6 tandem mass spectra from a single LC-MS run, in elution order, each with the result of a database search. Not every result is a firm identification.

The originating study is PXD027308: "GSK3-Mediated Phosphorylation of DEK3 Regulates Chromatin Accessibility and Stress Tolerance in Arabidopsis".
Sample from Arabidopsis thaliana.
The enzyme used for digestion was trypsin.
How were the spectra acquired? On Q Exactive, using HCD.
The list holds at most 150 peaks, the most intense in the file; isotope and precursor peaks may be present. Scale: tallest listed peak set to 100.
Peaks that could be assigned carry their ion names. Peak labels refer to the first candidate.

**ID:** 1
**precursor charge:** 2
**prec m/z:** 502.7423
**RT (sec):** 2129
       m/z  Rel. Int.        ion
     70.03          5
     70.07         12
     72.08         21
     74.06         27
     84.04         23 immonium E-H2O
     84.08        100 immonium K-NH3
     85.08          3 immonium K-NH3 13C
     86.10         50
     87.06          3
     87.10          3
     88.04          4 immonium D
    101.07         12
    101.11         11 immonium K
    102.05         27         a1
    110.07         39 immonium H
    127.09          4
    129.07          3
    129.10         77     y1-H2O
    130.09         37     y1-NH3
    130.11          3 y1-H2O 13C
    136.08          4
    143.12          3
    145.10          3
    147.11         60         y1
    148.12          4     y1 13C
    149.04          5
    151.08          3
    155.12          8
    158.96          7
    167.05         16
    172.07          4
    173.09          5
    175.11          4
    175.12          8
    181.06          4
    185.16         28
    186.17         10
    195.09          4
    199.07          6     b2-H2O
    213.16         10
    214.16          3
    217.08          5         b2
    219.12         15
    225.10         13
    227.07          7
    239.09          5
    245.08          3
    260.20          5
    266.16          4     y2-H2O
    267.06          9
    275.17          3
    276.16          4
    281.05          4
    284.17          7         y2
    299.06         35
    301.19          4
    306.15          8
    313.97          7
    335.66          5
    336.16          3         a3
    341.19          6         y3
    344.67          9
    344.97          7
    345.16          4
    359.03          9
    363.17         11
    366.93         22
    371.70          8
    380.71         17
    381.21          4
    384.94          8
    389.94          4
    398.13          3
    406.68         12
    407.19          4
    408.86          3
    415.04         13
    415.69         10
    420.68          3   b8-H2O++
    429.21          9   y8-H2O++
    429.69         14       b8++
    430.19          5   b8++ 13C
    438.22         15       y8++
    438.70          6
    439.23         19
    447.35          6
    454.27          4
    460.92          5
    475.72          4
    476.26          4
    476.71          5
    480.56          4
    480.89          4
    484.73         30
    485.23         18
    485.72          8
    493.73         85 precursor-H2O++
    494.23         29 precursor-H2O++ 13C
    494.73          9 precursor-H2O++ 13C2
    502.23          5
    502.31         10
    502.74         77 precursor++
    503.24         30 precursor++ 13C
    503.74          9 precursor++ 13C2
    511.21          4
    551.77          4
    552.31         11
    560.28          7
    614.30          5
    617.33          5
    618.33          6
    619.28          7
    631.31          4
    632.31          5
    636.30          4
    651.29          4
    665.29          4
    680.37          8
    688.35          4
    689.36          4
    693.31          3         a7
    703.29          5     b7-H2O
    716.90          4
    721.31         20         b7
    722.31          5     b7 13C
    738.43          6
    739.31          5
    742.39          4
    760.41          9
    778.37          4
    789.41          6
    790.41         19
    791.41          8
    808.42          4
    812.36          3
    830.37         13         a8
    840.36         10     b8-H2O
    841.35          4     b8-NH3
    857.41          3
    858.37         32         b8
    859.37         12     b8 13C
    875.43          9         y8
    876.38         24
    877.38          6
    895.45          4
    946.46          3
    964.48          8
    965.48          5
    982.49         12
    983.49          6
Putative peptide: ESFKGDGHK (50%); or EDGNILGHK, carrying a sodium ion in place of a proton (+21.982 Da) at an undetermined site (10%)

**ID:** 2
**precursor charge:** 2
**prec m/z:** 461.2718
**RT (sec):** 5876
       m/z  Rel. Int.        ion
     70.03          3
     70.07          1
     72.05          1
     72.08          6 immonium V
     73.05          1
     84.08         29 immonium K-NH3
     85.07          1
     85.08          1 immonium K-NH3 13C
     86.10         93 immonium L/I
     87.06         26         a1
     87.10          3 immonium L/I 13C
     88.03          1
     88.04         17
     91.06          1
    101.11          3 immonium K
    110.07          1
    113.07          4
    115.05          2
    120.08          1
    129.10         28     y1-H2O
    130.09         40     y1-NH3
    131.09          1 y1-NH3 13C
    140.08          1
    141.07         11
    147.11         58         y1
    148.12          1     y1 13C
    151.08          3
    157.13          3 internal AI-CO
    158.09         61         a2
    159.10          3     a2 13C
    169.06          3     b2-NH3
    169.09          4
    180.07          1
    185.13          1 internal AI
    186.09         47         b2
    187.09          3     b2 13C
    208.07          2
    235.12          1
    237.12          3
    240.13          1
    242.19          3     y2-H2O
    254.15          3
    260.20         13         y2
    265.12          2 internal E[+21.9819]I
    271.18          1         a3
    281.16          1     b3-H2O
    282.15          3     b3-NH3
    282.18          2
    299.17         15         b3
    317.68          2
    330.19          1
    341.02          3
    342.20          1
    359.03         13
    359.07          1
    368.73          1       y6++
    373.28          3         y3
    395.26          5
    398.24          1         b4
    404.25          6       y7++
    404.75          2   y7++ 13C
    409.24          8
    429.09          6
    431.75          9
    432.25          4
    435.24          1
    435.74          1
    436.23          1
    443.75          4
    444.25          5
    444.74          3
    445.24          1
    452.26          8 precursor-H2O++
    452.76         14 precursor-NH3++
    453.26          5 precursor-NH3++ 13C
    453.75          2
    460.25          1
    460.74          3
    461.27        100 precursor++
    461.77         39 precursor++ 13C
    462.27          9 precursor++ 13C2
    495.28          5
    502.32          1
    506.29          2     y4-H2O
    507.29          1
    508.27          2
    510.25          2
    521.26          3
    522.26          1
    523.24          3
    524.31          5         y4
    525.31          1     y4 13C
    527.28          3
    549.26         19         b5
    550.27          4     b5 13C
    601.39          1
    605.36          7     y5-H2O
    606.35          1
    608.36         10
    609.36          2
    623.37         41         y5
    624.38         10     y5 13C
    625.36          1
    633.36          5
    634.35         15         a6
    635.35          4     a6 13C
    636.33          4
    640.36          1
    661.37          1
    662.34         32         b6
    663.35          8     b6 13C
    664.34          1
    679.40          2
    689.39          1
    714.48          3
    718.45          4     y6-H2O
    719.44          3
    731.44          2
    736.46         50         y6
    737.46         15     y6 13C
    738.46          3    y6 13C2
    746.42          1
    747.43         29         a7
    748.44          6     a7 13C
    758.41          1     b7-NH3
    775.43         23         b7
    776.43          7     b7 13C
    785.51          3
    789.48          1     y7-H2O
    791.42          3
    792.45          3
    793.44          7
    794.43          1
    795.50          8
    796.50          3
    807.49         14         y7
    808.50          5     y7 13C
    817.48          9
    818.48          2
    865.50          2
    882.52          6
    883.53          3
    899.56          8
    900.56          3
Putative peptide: NAIVEILK plus a sodium ion in place of a proton (+21.982 Da), site not determined (90%)

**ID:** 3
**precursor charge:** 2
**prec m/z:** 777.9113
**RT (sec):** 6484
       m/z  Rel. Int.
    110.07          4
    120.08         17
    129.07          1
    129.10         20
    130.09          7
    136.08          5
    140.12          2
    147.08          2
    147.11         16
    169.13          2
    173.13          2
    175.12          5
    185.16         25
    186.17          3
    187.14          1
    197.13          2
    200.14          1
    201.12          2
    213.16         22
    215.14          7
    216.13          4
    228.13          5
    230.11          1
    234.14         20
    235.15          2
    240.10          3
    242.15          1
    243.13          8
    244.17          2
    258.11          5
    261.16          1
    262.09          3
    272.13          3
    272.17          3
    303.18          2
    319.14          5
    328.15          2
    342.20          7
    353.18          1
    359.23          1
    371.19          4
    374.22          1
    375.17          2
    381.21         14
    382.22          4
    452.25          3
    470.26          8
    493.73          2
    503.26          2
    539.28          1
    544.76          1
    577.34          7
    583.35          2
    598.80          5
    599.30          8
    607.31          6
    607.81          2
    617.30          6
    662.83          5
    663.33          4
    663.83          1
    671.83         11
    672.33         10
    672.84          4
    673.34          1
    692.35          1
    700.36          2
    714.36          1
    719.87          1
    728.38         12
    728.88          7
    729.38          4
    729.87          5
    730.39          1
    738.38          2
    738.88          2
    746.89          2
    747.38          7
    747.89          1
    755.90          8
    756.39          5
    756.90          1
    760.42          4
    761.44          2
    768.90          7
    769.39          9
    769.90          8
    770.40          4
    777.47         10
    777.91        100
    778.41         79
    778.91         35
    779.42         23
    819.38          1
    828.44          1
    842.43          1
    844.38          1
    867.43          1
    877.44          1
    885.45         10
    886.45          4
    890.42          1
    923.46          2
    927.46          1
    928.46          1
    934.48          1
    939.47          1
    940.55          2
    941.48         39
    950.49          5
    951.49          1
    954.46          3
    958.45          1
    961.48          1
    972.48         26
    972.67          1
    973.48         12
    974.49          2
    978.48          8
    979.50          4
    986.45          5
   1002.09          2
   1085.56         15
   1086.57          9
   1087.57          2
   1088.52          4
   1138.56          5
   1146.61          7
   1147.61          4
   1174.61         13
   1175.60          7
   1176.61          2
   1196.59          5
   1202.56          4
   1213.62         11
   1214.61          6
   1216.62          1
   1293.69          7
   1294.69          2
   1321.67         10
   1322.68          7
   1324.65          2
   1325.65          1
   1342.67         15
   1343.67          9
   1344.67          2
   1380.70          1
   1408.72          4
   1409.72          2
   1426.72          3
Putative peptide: not identified

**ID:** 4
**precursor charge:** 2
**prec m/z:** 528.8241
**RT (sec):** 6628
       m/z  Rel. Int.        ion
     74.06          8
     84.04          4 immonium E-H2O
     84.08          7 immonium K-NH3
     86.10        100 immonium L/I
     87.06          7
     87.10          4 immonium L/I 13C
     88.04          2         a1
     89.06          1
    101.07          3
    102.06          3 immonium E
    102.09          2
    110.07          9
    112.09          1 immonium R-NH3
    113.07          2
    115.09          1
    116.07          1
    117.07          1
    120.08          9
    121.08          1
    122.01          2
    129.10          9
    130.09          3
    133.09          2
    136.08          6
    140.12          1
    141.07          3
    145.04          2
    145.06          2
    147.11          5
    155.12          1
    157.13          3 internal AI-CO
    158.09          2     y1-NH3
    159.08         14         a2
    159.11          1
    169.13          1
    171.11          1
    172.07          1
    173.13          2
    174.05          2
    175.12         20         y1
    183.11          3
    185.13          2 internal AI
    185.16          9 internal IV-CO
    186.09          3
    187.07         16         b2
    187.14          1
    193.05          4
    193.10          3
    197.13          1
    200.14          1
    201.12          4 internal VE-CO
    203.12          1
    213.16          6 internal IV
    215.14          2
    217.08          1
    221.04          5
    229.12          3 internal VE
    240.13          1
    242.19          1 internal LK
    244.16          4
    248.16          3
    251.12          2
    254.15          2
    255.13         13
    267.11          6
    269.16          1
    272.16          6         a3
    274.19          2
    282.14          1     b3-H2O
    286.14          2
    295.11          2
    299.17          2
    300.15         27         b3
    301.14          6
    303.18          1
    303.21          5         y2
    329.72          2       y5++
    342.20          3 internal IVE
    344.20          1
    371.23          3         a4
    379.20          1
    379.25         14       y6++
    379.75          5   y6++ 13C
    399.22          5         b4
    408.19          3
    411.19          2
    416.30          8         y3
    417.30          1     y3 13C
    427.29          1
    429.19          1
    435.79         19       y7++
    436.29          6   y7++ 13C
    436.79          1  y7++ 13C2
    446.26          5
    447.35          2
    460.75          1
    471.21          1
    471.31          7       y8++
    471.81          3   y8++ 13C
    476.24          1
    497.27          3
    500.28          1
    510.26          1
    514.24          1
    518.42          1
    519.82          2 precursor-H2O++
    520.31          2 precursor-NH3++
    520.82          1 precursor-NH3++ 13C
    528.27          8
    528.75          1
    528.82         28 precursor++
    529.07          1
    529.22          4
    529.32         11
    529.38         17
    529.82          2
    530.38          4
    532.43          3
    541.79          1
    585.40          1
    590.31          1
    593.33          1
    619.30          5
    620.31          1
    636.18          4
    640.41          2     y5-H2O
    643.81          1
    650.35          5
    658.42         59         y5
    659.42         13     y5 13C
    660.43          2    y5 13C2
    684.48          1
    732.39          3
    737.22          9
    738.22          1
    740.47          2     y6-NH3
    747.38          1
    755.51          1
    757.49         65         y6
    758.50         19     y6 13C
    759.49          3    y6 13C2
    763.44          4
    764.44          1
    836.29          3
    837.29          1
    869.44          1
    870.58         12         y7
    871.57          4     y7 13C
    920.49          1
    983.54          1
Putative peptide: N[+0.9840]AIVEILKR (99%)
Modified residues: deamidation on N1
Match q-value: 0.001

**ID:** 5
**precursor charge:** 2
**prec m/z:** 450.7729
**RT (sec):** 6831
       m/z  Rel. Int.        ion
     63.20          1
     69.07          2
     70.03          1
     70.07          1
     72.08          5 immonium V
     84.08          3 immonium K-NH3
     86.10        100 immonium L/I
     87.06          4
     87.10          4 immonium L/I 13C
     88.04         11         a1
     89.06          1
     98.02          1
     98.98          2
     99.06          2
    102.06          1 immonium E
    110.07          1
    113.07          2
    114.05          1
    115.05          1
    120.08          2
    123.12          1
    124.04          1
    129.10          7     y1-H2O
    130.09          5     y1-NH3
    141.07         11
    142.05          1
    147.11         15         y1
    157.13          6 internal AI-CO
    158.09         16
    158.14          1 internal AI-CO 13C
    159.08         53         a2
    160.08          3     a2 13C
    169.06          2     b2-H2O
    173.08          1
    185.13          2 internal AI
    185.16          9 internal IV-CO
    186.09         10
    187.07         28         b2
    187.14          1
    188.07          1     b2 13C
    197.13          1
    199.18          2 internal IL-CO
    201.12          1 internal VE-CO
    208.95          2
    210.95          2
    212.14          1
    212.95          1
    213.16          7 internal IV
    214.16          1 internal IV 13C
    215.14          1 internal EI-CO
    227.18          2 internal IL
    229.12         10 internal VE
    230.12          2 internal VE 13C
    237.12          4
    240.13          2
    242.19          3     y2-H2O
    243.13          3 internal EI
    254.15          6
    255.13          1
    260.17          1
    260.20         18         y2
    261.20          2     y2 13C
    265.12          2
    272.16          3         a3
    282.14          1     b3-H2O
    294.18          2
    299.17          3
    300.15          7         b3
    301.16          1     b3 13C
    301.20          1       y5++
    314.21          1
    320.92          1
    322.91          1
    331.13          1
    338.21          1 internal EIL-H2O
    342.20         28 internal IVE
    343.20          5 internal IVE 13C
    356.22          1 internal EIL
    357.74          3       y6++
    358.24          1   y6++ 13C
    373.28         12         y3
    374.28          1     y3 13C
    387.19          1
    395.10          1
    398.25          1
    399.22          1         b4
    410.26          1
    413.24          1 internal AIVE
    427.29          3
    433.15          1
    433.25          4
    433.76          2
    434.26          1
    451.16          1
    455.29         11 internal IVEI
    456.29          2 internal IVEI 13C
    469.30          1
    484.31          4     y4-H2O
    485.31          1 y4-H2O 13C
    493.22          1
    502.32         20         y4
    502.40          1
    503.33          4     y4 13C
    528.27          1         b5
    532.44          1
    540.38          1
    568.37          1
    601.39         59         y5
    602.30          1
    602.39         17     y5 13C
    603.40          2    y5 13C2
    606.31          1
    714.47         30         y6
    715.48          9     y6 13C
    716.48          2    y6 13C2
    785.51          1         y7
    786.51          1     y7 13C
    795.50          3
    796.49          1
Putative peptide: N[+0.9840]AIVEILK (99%)
Modified residues: deamidation on N1
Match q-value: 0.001

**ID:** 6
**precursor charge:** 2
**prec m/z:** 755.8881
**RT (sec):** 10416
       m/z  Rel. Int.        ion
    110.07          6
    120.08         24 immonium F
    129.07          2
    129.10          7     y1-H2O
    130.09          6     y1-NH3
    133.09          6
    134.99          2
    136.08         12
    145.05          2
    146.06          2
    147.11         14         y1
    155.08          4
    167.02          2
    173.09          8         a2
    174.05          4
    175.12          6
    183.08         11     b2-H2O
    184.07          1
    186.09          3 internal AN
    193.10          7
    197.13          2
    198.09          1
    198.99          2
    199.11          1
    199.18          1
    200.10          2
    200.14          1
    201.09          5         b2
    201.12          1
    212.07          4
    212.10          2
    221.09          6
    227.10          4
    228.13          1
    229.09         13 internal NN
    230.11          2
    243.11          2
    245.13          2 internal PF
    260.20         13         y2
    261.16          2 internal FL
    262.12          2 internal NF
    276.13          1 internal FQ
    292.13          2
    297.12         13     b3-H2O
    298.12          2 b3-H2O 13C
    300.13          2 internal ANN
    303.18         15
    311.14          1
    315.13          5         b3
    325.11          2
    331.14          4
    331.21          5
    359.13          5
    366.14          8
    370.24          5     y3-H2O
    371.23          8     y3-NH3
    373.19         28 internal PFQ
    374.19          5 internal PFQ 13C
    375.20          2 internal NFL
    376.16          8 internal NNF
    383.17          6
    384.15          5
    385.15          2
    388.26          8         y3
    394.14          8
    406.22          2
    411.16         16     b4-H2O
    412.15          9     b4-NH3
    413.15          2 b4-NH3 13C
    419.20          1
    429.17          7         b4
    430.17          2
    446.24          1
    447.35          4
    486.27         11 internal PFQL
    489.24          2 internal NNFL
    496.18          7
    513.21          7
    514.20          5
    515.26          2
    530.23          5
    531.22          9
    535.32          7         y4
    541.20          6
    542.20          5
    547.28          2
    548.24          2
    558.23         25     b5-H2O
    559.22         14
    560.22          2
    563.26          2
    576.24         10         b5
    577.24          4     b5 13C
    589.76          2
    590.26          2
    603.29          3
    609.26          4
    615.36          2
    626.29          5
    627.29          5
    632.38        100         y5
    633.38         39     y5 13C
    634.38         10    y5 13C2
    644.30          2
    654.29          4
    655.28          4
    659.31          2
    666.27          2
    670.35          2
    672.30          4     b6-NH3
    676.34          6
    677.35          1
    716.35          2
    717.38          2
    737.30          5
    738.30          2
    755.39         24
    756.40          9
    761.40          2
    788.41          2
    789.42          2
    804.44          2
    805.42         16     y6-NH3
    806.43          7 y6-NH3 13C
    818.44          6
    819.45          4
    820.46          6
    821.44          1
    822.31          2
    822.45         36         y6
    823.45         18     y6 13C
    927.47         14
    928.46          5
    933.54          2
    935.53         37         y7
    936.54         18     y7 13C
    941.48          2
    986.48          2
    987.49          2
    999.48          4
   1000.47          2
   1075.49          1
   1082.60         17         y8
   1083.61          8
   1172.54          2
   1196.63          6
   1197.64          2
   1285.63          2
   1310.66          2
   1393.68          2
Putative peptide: EANNFLW[+3.9949]PFQLK (90%)
Modified residues: oxidation to kynurenine on W7
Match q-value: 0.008